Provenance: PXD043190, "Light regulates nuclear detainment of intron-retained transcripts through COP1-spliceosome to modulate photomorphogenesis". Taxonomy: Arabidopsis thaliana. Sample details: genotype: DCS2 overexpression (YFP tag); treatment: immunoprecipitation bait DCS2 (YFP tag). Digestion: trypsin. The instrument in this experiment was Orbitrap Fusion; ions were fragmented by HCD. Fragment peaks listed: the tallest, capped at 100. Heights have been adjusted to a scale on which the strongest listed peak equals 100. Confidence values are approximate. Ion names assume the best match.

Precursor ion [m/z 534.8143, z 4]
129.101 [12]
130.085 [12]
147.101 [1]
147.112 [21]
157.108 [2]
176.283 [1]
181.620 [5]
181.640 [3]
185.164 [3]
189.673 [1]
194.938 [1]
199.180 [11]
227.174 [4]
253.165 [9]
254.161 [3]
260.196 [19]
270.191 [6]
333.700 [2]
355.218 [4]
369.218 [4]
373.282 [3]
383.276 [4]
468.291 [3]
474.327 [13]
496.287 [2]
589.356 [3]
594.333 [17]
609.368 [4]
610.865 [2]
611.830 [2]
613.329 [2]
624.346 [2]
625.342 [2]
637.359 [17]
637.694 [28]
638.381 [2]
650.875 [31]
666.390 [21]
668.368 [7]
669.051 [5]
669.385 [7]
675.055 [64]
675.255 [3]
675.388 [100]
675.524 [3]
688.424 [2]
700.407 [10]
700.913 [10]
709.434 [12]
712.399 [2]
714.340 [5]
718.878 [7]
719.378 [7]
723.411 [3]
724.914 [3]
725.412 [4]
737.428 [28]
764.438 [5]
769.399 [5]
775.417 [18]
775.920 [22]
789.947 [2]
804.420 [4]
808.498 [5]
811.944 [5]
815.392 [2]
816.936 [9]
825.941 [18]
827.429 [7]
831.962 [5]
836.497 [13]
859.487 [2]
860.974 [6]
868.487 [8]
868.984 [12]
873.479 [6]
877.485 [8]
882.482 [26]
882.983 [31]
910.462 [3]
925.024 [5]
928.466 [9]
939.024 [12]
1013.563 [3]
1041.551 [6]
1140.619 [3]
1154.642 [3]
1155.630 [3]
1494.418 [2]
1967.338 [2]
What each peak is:
- y1, 147.112
- y2, 260.196
- y3, 373.282
- y4, 474.327
- y5, 589.356
- y6, 688.424
- y10++, 594.333
- y11++, 650.875
- y12++, 700.407
- y14++, 764.438
- y16++, 877.485
- y17+++, 637.359
- y18+++, 675.055
- b2, 227.174
- b3, 383.276
- b5, 609.368
- b6, 666.390
- b6++, 333.700
- b7, 737.428
- b7++, 369.218
- b8, 836.497
- b13++, 724.914
- b15++, 831.962
- b16++, 882.482
- b17++, 939.024
- y1-H2O, 129.101
- y1-NH3, 130.085
- y16-H2O++, 868.487
- b16-H2O++, 873.479
- a2, 199.180
- a7, 709.434
- a8, 808.498
- internal-RP, 254.161
- internal-LR, 270.191
- internal-LRPE, 496.287
- y17+++ iso1, 637.694
- y18+++ iso1, 675.388
- y12++ iso1, 700.913
- b13++ iso1, 725.412
- y16-H2O++ iso1, 868.984
- b16++ iso1, 882.983
Top hit: ILRPEGAVIIRDDVDTLIK (prob. 99%)
Modifications: none
Elemental formula: C95H166N26O29
Theoretical neutral mass: 2135.2314 Da
Error: -1.5 ppm
Share of listed intensity explained: 72%
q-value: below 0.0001
Protein match: Probable methyltransferase PMT2 (At1g26850, B9DFI7)
Taxon: Arabidopsis thaliana
Stretches of unproven order: P4-E5, I10-D13